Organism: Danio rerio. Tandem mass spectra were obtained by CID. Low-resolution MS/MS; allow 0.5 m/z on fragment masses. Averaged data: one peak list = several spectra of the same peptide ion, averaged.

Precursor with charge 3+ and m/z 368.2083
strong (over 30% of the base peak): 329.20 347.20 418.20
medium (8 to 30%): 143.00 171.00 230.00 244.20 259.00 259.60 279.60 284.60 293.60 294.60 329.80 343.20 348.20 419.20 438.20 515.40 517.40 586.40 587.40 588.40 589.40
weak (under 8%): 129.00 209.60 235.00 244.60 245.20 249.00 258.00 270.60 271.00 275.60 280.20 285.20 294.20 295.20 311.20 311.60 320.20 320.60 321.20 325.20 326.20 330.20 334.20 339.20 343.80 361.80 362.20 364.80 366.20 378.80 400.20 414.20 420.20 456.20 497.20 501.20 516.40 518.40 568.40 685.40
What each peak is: y5(2+) at 259.60, b6(2+) at 293.60, y6(2+) at 294.60, b7(2+) at 343.20, y3 at 347.20, b8(2+) at 378.80, y4 at 418.20, y4 13C at 419.20, b5 at 515.40, b5 13C at 516.40, y5 at 517.40, y5 13C at 518.40, b6-18 at 568.40, b6 at 586.40, b6 13C at 587.40, y6 at 588.40, y6 13C at 589.40, b7 at 685.40
Top candidate: TKEGVAVAAEK
Est. probability: 99%
Other contenders: none in contention
Modified residues: none | Formula: C47H83N13O17 | Bonds covered: 4 of 10 | Order taken from the database: T1-V5, A9-K11